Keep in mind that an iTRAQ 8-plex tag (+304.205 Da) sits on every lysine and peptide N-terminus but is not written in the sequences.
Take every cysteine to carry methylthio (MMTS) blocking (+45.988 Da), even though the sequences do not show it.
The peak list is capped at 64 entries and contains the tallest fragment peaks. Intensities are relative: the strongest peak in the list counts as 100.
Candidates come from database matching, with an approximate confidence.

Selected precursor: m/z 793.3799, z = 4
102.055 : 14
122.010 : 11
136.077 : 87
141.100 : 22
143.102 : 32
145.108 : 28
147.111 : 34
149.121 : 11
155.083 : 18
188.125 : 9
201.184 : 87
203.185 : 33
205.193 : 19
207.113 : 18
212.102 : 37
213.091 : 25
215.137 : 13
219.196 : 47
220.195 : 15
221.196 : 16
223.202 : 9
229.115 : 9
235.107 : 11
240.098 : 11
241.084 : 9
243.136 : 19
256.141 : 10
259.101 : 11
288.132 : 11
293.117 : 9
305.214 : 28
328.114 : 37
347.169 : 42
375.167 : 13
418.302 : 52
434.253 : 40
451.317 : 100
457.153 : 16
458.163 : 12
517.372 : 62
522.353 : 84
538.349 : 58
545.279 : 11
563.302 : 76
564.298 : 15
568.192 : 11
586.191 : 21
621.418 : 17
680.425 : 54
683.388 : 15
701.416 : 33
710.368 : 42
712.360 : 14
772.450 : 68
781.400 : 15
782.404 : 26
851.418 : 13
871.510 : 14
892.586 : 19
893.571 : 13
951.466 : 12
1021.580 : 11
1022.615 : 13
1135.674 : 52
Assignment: EEFASTCPDDEEIELAYEQVAK
Certainty: 0.90
Modified residues: only the fixed ones | Calculated monoisotopic mass: 3169.4933 Da | Error: -0.9 ppm | Cleavages seen: 7 of 21 | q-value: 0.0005 | Protein: Chloride intracellular channel protein 1 (CLIC1, O00299) | Protein positions: 217-238 | Observed mass: 3169.490 Da | Order not fixed by the main ion series: S5-Q19
Annotation:
451.32 y1
522.35 y2
621.42 y3
434.25 b1
563.30 b2
710.37 b3
781.40 b4
545.28 b2-H2O
951.47 b6-H2O
328.11 internal-PDD
457.15 internal-PDDE
102.06 imm. E
136.08 imm. Y
305.21 whole tag

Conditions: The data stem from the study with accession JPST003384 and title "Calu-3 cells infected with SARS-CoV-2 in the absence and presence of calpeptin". Sampled organism(s): Homo sapiens. The proteins underwent trypsin digestion. The mass spectrometer used for acquisition was TripleTOF 5600.